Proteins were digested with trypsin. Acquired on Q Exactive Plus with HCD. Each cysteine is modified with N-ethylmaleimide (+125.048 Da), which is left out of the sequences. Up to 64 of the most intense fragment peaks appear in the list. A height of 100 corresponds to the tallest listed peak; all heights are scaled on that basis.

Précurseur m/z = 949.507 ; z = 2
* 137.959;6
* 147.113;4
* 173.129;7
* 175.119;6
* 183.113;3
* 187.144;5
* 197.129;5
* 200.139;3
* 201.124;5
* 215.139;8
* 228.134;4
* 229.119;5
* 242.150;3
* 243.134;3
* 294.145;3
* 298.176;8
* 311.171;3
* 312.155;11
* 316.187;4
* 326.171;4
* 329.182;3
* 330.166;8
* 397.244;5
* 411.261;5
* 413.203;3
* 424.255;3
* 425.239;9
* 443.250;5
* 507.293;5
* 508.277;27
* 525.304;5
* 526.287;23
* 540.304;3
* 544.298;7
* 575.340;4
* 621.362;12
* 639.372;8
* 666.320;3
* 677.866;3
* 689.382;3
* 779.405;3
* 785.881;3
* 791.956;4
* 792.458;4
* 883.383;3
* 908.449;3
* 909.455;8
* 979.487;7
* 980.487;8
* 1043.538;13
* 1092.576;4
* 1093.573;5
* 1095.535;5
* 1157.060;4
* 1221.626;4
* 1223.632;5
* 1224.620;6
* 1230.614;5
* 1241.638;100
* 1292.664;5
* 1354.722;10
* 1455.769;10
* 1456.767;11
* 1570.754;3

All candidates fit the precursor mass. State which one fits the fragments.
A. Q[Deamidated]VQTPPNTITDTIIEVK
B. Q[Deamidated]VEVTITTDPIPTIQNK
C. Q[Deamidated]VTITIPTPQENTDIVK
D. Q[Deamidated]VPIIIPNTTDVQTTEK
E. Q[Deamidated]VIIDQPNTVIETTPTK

C = Q[Deamidated]VTITIPTPQENTDIVK. How many b and y ions match? 3 for A, 2 for B, 12 for C, 3 for D and 3 for E.

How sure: highly likely, 95%
Peak annotations: y(1) (147.113) | internal-TI-CO (187.144) | internal-TI-H2O (197.129) | a(2) (201.124) | internal-TI (215.139) | b(2) (229.119) | internal-TIT-H2O (298.176) | b(3)-H2O (312.155) | internal-TIT (316.187) | b(3) (330.166) | b(4)-H2O (425.239) | b(4) (443.250) | b(5)-H2O (526.287) | b(5) (544.298) | y(5) (575.340) | b(6)-H2O (639.372) | y(12)++ (677.866) | y(6) (689.382) | y(9) (1043.538) | y(11)-H2O (1223.632) | y(11)-NH3 (1224.620) | y(11) (1241.638) | y(12) (1354.722) | y(13) (1455.769) | y(13) 13C (1456.767)